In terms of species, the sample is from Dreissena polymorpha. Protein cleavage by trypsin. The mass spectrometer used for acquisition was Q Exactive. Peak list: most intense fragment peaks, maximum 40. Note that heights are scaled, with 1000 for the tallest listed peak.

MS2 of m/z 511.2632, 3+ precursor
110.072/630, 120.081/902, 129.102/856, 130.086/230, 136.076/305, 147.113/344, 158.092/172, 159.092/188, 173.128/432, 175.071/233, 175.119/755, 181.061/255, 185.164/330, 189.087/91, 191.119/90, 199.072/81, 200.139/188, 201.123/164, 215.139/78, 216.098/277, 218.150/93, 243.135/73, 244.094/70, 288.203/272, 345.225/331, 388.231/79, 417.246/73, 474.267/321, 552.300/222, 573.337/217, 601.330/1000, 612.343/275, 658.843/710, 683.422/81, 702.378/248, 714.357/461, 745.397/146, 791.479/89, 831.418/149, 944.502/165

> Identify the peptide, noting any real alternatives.
SQDTRLEEVEGLR, confident

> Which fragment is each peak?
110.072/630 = unassigned, 120.081/902 = unassigned, 129.102/856 = unassigned, 130.086/230 = unassigned, 136.076/305 = unassigned, 147.113/344 = unassigned, 158.092/172 = y1-NH3, 159.092/188 = unassigned, 173.128/432 = unassigned, 175.071/233 = unassigned, 175.119/755 = y1, 181.061/255 = unassigned, 185.164/330 = unassigned, 189.087/91 = unassigned, 191.119/90 = unassigned, 199.072/81 = b2-NH3, 200.139/188 = unassigned, 201.123/164 = unassigned, 215.139/78 = internal LE-CO, 216.098/277 = b2, 218.150/93 = unassigned, 243.135/73 = internal LE, 244.094/70 = internal QD, 288.203/272 = y2, 345.225/331 = y3, 388.231/79 = unassigned, 417.246/73 = unassigned, 474.267/321 = y4, 552.300/222 = unassigned, 573.337/217 = y5, 601.330/1000 = y10²⁺, 612.343/275 = unassigned, 658.843/710 = y11²⁺, 683.422/81 = unassigned, 702.378/248 = y6, 714.357/461 = y12-NH3²⁺, 745.397/146 = unassigned, 791.479/89 = unassigned, 831.418/149 = y7, 944.502/165 = y8

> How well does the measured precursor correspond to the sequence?
+2.6 ppm, based on a calculated m/z of 511.2619.

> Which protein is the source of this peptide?
Rho GTPase activating protein (DPMN_032732, A0A9D4RJ70), residues 303 to 315.